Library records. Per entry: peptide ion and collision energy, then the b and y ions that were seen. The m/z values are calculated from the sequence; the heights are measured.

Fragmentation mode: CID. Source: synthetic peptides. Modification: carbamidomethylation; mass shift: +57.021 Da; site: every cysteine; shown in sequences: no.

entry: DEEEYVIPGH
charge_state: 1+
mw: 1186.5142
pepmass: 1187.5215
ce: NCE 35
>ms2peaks
374.12;0.068 b3
423.24;0.161 y4
503.16;0.119 b4
522.30;0.033 y5
666.23;0.233 b5
685.37;0.059 y6
765.29;1.000 b6
814.41;0.040 y7
878.38;0.902 b7
943.45;0.064 y8
975.43;0.043 b8
1032.45;0.108 b9
1072.49;0.135 y9
$$$$

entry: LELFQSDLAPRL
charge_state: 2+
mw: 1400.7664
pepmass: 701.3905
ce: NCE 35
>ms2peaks
243.13;0.137 b2
288.20;0.044 y2
356.22;0.066 b3
385.26;0.553 y3
386.22;0.100 y7^2
450.25;0.025 y8^2
456.29;0.423 y4
503.29;0.065 b4
569.38;0.214 y5
580.33;0.207 y10^2
631.34;0.101 b5
635.84;1.000 b11^2
644.85;0.893 y11^2
684.40;0.681 y6
718.38;0.040 b6
771.44;0.291 y7
833.40;0.074 b7
899.49;0.229 y8
946.49;0.246 b8
1017.53;0.406 b9
1046.56;0.167 y9
1114.58;0.023 b10
1159.65;0.141 y10
1270.68;0.028 b11
1288.69;0.008 y11
$$$$

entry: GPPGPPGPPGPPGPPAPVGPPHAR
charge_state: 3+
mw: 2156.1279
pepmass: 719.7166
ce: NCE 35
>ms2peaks
246.16;0.008 y2
252.13;0.030 b3
289.16;0.025 y5^2
309.16;0.058 b4
317.67;0.063 y6^2
367.21;0.008 y7^2
383.21;0.011 y3
406.21;0.090 b5
415.74;0.342 y8^2
451.25;0.004 y9^2
480.27;0.054 y4
499.78;0.035 y10^2
503.26;0.131 b6
548.31;1.000 y11^2
560.28;0.127 b7
576.82;0.008 y12^2
577.32;0.253 y5
625.34;0.119 y13^2
634.34;0.334 y6
657.34;0.066 b8
673.87;0.152 y14^2
702.38;0.073 y15^2
733.41;0.067 y7
750.91;0.069 y16^2
754.39;0.051 b9
811.41;0.354 b10
827.94;0.050 y18^2
830.46;0.906 y8
901.50;0.092 y9
908.46;0.067 b11
998.55;0.412 y10
1005.52;0.022 b12
1050.56;0.001 y23^2
1062.54;0.718 b13
1095.61;0.106 y11
1152.63;0.043 y12
1159.59;0.020 b14
1249.68;0.045 y13
1256.64;0.001 b15
1327.68;0.264 b16
1424.73;0.001 b17
1523.80;0.016 b18
1580.82;0.013 b19
$$$$

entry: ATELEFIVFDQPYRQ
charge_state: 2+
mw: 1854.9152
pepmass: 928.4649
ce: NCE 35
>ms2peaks
302.13;0.007 b3
303.18;0.072 y2
415.22;0.014 b4
466.24;0.037 y3
477.23;0.001 y7^2
544.26;0.048 b5
563.29;1.000 y4
583.30;0.001 y9^2
691.33;0.546 b6
691.35;0.546 y5
777.90;0.020 y12^2
804.41;0.396 b7
806.38;0.477 y6
842.42;0.017 y13^2
855.43;0.443 b14^2
892.95;0.005 y14^2
903.48;0.606 b8
953.45;0.903 y7
1050.55;0.329 b9
1052.52;0.649 y8
1165.58;0.496 b10
1165.60;0.496 y9
1293.64;0.611 b11
1312.67;0.167 y10
1390.69;0.022 b12
1441.71;0.051 y11
1553.75;0.104 b13
1554.80;0.073 y12
1683.84;0.002 y13
1709.85;0.072 b14
$$$$

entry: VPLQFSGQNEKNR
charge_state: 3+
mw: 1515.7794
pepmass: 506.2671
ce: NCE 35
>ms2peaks
145.08;0.001 y2^2
175.12;0.062 y1
197.13;0.062 b2
209.13;0.014 y3^2
289.16;0.025 y2
310.21;0.033 b3
330.67;0.039 y5^2
417.26;0.070 y3
423.21;0.096 y7^2
438.27;0.079 b4
466.73;0.158 y8^2
540.27;0.622 y9^2
546.30;0.044 y4
585.34;0.045 b5
604.29;0.573 y10^2
614.82;0.004 b11^2
660.84;1.000 y11^2
671.84;0.024 b12^2
672.37;0.026 b6
709.36;0.550 y12^2
729.39;0.022 b7
788.40;0.005 y6
845.42;0.014 y7
857.45;0.040 b8
932.45;0.011 y8
971.49;0.006 b9
1079.52;0.011 y9
1100.54;0.007 b10
$$$$

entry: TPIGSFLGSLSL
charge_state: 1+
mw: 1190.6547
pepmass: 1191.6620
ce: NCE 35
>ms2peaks
456.25;0.719 b5
476.27;0.097 y5
589.36;0.984 y6
603.31;0.395 b6
736.42;0.309 y7
773.42;0.521 b8
860.45;0.252 b9
973.54;0.791 b10
1060.57;1.000 b11
1090.61;0.131 y11
$$$$

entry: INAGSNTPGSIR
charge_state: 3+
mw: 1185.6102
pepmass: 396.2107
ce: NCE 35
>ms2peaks
175.12;0.083 y1
188.12;0.011 y3^2
228.13;1.000 b2
265.16;0.804 y5^2
288.20;0.011 y2
299.17;0.320 b3
315.68;0.341 y6^2
356.19;0.081 b4
372.70;0.154 y7^2
375.24;0.806 y3
416.22;0.063 y8^2
432.26;0.099 y4
443.22;0.083 b5
444.73;0.089 y9^2
480.25;0.090 y10^2
529.31;0.735 y5
537.27;0.146 y11^2
557.27;0.194 b6
630.36;0.006 y6
658.32;0.217 b7
959.49;0.007 y10
$$$$

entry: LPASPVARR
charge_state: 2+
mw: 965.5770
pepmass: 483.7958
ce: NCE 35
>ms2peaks
175.12;0.226 y1
211.14;0.082 b2
251.17;0.003 y4^2
282.18;0.057 b3
299.69;0.101 y5^2
331.22;0.017 y2
343.21;0.384 y6^2
369.21;0.103 b4
378.73;0.216 y7^2
402.26;0.040 y3
427.25;1.000 y8^2
466.27;0.296 b5
501.33;0.032 y4
565.33;0.019 b6
598.38;0.283 y5
636.37;0.014 b7
685.41;0.192 y6
756.45;0.093 y7
792.47;0.232 b8
853.50;0.018 y8
$$$$

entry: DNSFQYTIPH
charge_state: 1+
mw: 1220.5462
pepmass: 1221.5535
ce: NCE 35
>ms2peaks
366.21;0.028 y3
464.18;0.048 b4
467.26;0.069 y4
592.24;0.142 b5
630.32;0.106 y5
755.30;0.174 b6
758.38;0.066 y6
856.35;0.279 b7
905.45;0.107 y7
969.43;1.000 b8
992.48;0.080 y8
1066.48;0.106 b9
1106.53;0.543 y9
$$$$

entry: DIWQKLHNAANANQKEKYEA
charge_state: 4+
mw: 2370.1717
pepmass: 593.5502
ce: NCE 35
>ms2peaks
219.10;0.028 y2
229.12;0.219 b2
256.47;0.017 y6^3
299.16;0.040 y7^3
320.15;0.022 y5^2
336.18;0.011 b5^2
337.17;0.026 y8^3
345.85;0.015 b8^3
369.53;0.036 b9^3
382.16;0.091 y3
384.20;0.048 y6^2
393.21;0.045 b10^3
415.20;0.101 b3
422.54;0.036 y11^3
431.22;0.067 b11^3
446.22;0.045 y12^3
448.23;0.096 y7^2
461.25;0.285 b7^2
484.24;0.077 y13^3
505.25;0.125 y8^2
510.26;0.171 y4
518.27;0.462 b8^2
529.92;0.483 y14^3
535.60;0.268 b14^3
540.77;0.297 y9^2
543.26;0.154 b4
567.62;0.603 y15^3
578.30;0.071 b15^3
589.31;0.003 b10^2
597.79;0.069 y10^2
610.31;0.407 y16^3
621.32;0.203 b16^3
633.31;0.428 y11^2
639.30;0.299 y5
646.33;0.112 b11^2
653.00;0.847 y17^3
664.01;0.417 b17^3
668.83;0.364 y12^2
671.35;0.121 b5
681.85;0.278 b12^2
718.37;0.430 b18^3
725.85;1.000 y13^2
738.87;0.241 b13^2
752.72;0.148 y19^3
761.38;0.305 b19^3
767.39;0.408 y6
784.44;0.133 b6
794.38;0.364 y14^2
802.90;0.074 b14^2
850.92;0.145 y15^2
866.95;0.025 b15^2
895.45;0.036 y7
914.97;0.293 y16^2
921.49;0.068 b7
931.47;0.069 b16^2
995.52;0.038 b17^2
1009.49;0.049 y8
1035.54;0.008 b8
1080.53;0.017 y9
1106.57;0.014 b9
1128.58;0.001 y19^2
1141.57;0.002 b19^2
1177.61;0.018 b10
1194.57;0.020 y10
1265.61;0.003 y11
1291.65;0.002 b11
1336.65;0.004 y12
1450.69;0.005 y13
$$$$

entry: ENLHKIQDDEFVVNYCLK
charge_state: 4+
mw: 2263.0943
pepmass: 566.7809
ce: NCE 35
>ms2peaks
208.12;0.001 b5^3
244.09;0.013 b2
245.81;0.003 b6^3
260.20;0.012 y2
292.15;0.011 y4^2
311.67;0.006 b5^2
349.17;0.048 y5^2
357.18;0.012 b3
365.18;0.004 b9^3
368.21;0.002 b6^2
398.70;0.139 y6^2
408.19;0.009 b10^3
420.23;0.027 y3
432.24;0.004 b7^2
448.24;0.025 y7^2
457.22;0.017 b11^3
489.75;0.008 b8^2
490.24;0.131 b12^3
494.24;0.062 b4
523.26;0.135 b13^3
547.27;0.009 b9^2
583.29;0.113 y4
586.29;0.009 y9^2
611.79;0.071 b10^2
615.63;0.029 b15^3
622.33;0.002 b5
636.65;0.020 y15^3
643.81;0.005 y10^2
674.34;0.019 y16^3
685.32;0.564 b11^2
697.33;0.422 y5
701.32;0.016 y11^2
712.36;0.026 y17^3
734.86;1.000 b12^2
765.35;0.008 y12^2
784.39;0.129 b13^2
796.40;0.157 y6
863.47;0.003 b7
885.94;0.001 y14^2
895.47;0.008 y7
954.47;0.001 y15^2
978.50;0.003 b8
1002.96;0.004 b16^2
1059.50;0.028 b17^2
1171.58;0.001 y9
$$$$